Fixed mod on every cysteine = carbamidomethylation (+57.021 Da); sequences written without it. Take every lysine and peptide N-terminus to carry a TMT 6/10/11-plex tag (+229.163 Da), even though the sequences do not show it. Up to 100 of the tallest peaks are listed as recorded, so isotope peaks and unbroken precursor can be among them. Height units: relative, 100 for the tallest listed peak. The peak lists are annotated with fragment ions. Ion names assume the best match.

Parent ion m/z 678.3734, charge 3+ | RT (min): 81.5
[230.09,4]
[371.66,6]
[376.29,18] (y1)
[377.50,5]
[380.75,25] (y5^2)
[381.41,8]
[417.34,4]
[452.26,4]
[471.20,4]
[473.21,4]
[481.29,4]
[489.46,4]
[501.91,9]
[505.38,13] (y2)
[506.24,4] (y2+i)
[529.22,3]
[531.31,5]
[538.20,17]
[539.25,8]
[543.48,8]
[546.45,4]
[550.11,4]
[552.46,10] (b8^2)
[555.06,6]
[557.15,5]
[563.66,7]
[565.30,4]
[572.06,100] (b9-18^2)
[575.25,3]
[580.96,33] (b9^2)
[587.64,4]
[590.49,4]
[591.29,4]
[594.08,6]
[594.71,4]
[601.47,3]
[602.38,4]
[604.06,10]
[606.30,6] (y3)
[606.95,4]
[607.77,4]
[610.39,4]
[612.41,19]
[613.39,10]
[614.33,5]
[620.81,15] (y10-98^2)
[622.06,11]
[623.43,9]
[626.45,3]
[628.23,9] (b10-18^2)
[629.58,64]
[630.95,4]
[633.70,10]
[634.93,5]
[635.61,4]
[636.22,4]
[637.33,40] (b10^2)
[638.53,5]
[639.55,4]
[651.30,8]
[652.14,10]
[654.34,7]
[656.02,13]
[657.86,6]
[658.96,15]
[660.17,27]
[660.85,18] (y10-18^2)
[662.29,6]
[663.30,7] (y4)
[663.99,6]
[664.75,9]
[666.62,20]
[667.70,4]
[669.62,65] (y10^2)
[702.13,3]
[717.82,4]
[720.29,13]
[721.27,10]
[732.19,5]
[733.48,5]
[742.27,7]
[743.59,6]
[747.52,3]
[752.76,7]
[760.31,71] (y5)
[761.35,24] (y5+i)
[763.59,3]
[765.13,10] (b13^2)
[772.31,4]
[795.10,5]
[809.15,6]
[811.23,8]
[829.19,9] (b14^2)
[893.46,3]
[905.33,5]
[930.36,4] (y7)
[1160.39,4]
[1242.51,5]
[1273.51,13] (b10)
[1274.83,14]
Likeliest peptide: SAPPLNLT[Phospho]GLPGTEK
P(correct): 0.95
Lower-ranked matches: S[Phospho]APPLNLTGLPGTEK (0.05)
The site of the modification is ambiguous.
Molecular formula: C82[13C]8H152N19[15N]2O29P | Calculated mass: 2032.1012 Da | Error: -1.4 ppm | Matched intensity: 46% | Bonds covered: 8 of 14 | Protein match: Transcriptional adapter 2-alpha (TADA2A, O75478) | Taxon: Homo sapiens | Measured neutral mass: 2032.098 Da | Residues whose order the peaks leave open: S1-L5, N6-T8

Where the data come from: The sample was taken from Homo sapiens. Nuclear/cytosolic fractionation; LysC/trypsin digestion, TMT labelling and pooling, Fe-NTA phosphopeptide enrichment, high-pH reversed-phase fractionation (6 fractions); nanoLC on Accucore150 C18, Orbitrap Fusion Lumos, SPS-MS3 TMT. Sample details: strain: HEK293T; material: cells; extract: phosphopeptide enrichment (Fe-NTA); fraction: 6. The digest was prepared with trypsin. The instrument was Orbitrap Fusion Lumos, and the fragmentation method was CID. Fragments were measured at unit resolution, so match them within 0.5 m/z.